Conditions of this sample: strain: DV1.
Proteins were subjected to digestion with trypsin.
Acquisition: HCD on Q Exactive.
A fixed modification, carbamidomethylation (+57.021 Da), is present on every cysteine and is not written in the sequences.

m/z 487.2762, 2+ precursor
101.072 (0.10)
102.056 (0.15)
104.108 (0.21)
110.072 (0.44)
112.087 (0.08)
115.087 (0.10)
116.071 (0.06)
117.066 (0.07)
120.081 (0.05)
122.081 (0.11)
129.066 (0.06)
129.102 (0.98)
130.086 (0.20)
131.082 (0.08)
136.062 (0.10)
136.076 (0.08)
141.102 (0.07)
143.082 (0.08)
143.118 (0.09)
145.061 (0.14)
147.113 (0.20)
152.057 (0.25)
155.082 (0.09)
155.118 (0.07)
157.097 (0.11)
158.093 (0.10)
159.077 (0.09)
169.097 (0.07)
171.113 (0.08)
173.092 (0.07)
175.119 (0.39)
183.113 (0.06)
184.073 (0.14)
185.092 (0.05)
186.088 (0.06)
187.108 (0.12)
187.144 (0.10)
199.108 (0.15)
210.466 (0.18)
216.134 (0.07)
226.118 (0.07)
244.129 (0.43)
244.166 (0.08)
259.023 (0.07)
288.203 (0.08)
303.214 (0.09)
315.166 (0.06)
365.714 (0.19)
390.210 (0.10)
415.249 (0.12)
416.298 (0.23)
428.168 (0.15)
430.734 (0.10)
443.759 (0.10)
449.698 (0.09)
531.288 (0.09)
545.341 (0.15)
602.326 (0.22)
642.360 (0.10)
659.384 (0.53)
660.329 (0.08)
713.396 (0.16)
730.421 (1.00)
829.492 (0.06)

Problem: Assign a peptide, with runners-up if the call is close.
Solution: SGVANEIRK, almost certain

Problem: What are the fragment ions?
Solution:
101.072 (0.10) unassigned
102.056 (0.15) imm E
104.108 (0.21) unassigned
110.072 (0.44) unassigned
112.087 (0.08) imm R-NH3
115.087 (0.10) unassigned
116.071 (0.06) unassigned
117.066 (0.07) a2+
120.081 (0.05) unassigned
122.081 (0.11) unassigned
129.066 (0.06) unassigned
129.102 (0.98) y1-H2O+
130.086 (0.20) y1-NH3+
131.082 (0.08) unassigned
136.062 (0.10) unassigned
136.076 (0.08) unassigned
141.102 (0.07) unassigned
143.082 (0.08) unassigned
143.118 (0.09) unassigned
145.061 (0.14) b2+
147.113 (0.20) y1+
152.057 (0.25) unassigned
155.082 (0.09) unassigned
155.118 (0.07) unassigned
157.097 (0.11) unassigned
158.093 (0.10) unassigned
159.077 (0.09) unassigned
169.097 (0.07) unassigned
171.113 (0.08) unassigned
173.092 (0.07) unassigned
175.119 (0.39) unassigned
183.113 (0.06) unassigned
184.073 (0.14) unassigned
185.092 (0.05) unassigned
186.088 (0.06) unassigned
187.108 (0.12) unassigned
187.144 (0.10) unassigned
199.108 (0.15) unassigned
210.466 (0.18) unassigned
216.134 (0.07) a3+
226.118 (0.07) b3-H2O+
244.129 (0.43) b3+
244.166 (0.08) unassigned
259.023 (0.07) unassigned
288.203 (0.08) unassigned
303.214 (0.09) y2+
315.166 (0.06) b4+
365.714 (0.19) y6++
390.210 (0.10) unassigned
415.249 (0.12) y7++
416.298 (0.23) y3+
428.168 (0.15) unassigned
430.734 (0.10) unassigned
443.759 (0.10) y8++
449.698 (0.09) unassigned
531.288 (0.09) unassigned
545.341 (0.15) y4+
602.326 (0.22) unassigned
642.360 (0.10) y5-NH3+
659.384 (0.53) y5+
660.329 (0.08) unassigned
713.396 (0.16) y6-NH3+
730.421 (1.00) y6+
829.492 (0.06) y7+